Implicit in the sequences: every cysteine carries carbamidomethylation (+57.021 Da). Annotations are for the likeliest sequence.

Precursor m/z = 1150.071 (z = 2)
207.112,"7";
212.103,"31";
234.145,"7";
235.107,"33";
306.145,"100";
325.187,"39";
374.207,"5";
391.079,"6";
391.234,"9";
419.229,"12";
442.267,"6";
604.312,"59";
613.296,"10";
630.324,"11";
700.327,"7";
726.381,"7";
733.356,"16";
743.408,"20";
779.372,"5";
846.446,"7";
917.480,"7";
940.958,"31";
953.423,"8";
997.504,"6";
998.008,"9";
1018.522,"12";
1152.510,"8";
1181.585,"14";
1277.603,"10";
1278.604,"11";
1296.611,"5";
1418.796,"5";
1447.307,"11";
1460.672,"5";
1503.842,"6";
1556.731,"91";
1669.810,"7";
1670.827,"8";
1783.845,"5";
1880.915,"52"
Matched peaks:
234.145	y2
604.312	y5
733.356	y6
846.446	y7
917.480	y8
1018.522	y9
1181.585	y10
1296.611	y11
1556.731	y13
1669.810	y14
1783.845	y15
1880.915	y16
940.958	y16(2+)
997.504	y17(2+)
235.107	b2
306.145	b3
419.229	b4
630.324	b6
743.408	b7
1278.604	y11-H2O
613.296	b6-NH3
726.381	b7-NH3
207.112	a2
391.234	a4
212.103	int. PN
325.187	int. LPN
374.207	int. LPY
700.327	int. PNLPYD
998.008	y17(2+) iso1
1670.827	y14 iso1
Proposed sequence: AYALPNLPYDYTALEPCISK
Estimated probability: 99%
Other possibilities: n/a
Molecular formula: C106H159N23O32S
Calculated monoisotopic mass: 2298.1242 Da
Bond coverage: 14 of 19
Observed mass: 2298.127 Da

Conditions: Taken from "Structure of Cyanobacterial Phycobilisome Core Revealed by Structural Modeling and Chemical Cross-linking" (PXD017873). organism=Synechocystis sp. PCC 6803 substr. GT-S. The sample: treatment: BS3 chemical cross-linking. Enzyme used for proteolysis: trypsin. Which instrument? Q Exactive HF.